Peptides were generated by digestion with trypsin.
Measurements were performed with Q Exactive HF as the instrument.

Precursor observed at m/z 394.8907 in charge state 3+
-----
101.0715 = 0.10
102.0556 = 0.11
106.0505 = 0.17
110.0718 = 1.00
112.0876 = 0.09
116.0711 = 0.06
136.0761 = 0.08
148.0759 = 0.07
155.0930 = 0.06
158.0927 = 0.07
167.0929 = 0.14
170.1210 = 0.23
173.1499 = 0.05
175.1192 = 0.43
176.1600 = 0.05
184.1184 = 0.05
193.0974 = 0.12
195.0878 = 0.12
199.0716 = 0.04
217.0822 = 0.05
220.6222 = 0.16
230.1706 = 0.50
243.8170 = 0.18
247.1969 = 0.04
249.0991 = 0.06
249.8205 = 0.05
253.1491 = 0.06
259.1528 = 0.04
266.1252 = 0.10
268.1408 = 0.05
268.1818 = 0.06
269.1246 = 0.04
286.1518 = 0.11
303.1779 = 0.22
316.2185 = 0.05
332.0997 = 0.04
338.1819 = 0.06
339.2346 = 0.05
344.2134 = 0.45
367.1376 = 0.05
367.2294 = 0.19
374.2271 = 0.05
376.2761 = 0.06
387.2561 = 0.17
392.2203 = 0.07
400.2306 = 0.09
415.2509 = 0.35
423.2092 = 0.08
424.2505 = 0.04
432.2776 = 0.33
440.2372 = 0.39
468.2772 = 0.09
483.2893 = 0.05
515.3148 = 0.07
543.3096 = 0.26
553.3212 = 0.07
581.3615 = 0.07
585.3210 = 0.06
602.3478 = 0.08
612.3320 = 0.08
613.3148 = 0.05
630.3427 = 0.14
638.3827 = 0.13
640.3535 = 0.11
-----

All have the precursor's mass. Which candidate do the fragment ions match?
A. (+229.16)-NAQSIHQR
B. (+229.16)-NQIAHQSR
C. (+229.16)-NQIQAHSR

Best fit: A

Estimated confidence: 0.99
Labelled peaks: 101.0715 -> immonium Q; 110.0718 -> immonium H; 112.0876 -> immonium R-NH3; 158.0927 -> y1-NH3; 175.1192 -> y1; 220.6222 -> y3^2+; 230.1706 -> whole tag; 266.1252 -> internal-HQ; 286.1518 -> y2-NH3; 303.1779 -> y2; 316.2185 -> a1; 338.1819 -> internal-SIH; 344.2134 -> b1; 387.2561 -> a2; 415.2509 -> b2; 423.2092 -> y3-NH3; 440.2372 -> y3; 515.3148 -> a3; 543.3096 -> b3; 553.3212 -> y4; 602.3478 -> a4; 612.3320 -> b4-H2O; 613.3148 -> b4-NH3; 630.3427 -> b4; 640.3535 -> y5